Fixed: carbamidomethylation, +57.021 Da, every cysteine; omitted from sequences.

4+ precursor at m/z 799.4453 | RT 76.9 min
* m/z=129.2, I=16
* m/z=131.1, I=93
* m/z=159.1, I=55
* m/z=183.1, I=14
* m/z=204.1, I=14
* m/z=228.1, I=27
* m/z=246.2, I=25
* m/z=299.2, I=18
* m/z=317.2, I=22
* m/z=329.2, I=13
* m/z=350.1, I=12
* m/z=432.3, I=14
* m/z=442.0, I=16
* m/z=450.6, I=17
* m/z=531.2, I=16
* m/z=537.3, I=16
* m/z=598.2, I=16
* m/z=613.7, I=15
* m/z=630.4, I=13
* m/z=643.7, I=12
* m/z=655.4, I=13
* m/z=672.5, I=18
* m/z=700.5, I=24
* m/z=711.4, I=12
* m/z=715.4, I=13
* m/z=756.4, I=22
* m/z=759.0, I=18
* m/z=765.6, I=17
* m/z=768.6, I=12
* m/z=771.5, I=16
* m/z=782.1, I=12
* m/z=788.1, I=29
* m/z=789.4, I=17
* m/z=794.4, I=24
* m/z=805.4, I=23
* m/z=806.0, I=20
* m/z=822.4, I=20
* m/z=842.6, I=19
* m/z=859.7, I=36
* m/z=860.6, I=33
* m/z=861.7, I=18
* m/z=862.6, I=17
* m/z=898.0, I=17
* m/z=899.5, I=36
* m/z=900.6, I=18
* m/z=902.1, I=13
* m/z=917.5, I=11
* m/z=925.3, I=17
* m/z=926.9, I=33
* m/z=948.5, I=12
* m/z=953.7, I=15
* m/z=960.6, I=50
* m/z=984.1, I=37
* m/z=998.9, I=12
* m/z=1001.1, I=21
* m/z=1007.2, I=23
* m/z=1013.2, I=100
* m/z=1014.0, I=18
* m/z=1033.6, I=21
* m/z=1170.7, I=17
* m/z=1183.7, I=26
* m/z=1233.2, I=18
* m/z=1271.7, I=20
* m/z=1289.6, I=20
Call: SASASTIIVGDKNVELPIKTGTIGPDVVDIGK - very high
PTMs: none; Calculated monoisotopic mass: 3193.7446 Da; Precursor error: +2.4 ppm; Neutral mass: 3193.752 Da; Stretches of unproven order: S1-A2, A4-I8, G10-V14, E15-I18, G21-I23, P25-D26, D29-I30, G31-K32
Explained peaks: 129.2 y1-H2O; 131.1 a2; 159.1 b2; 204.1 y2; 228.1 b3-H2O; 246.2 b3; 299.2 b4-H2O or y3-H2O; 317.2 b4 or y3; 432.3 y4; 531.2 y5; 630.4 y6; 672.5 b14^2; 700.5 y14^2; 789.4 y23^3; 822.4 y24^3; 842.6 y8; 899.5 y9; 900.6 y9 iso1; 926.9 y18^2; 953.7 b19-H2O^2; 960.6 y28^3 or b29^3; 984.1 y29^3; 1013.2 b20^2 or y30^3; 1170.7 y12; 1271.7 y13

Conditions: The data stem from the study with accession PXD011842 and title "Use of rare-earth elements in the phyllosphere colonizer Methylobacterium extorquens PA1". Biological source: Methylorubrum extorquens PA1. Sample conditions: strain: PA1; material: bacterial cells; setting: in planta (Arabidopsis thaliana phyllosphere). Proteins were proteolysed with trypsin. Recorded with HCD fragmentation (instrument: Orbitrap Fusion). Fragment masses are of low resolution, good to about 0.5 m/z.